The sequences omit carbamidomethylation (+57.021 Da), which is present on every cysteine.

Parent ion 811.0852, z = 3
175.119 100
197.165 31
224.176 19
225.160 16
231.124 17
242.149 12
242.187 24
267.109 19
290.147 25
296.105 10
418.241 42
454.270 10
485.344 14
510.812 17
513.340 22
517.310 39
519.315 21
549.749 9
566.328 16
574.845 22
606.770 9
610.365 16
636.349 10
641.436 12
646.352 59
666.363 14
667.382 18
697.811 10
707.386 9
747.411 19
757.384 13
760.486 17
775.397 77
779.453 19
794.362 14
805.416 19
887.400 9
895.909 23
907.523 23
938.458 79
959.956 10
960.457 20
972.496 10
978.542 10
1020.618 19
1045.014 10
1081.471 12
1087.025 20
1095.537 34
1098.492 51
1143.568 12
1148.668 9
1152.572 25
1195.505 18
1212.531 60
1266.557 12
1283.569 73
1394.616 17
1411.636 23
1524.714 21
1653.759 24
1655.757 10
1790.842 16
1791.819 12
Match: KLTGIKHELQANCYEEVKDR
Est. probability: 99%
Explained intensity: 80%
Taxon: Homo sapiens
Order taken from the database: K1-L2, G4-I5
Identified fragments: 175.12 [y1]; 938.46 [y7]; 775.40 [y6]; 1283.57 [y10]; 1212.53 [y9]; 646.35 [y5]; 1098.49 [y8]; 418.24 [y3]; 517.31 [y4]; 1095.54 [y18++]; 290.15 [y2]; 242.19 [b2]; 1653.76 [y13]; 895.91 [y14++]; 1411.64 [y11]; 513.34 [b5]; 574.85 [b10++]; 1524.71 [y12]; 960.46 [y15++ M+1]; 1087.03 [y18-NH3++]; 1020.62 [b9]; 224.18 [b2-H2O]; 805.42 [precursor-NH3+++]; 267.11 [HE internal]; 667.38 [b12++]; 1195.51 [y9-NH3]; 760.49 [b7-H2O]; 510.81 [b9++]; 1394.62 [y11-NH3]; 225.16 [b2-NH3]; 566.33 [b10-NH3++]; 610.37 [b11++]; 485.34 [a5]; 757.38 [y6-H2O]; 641.44 [b6]; 1081.47 [y8-NH3]; 1143.57 [y19-NH3++]; 242.15 [LQ internal]; 697.81 [y11-NH3++]; 1045.01 [y17++]; 959.96 [y15++]; 454.27 [b8++]; 549.75 [y8++]; 887.40 [y14-NH3++]; 606.77 [y9++]

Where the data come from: The sample was obtained from Homo sapiens. The peptides result from digestion with trypsin. The fragmentation method was HCD.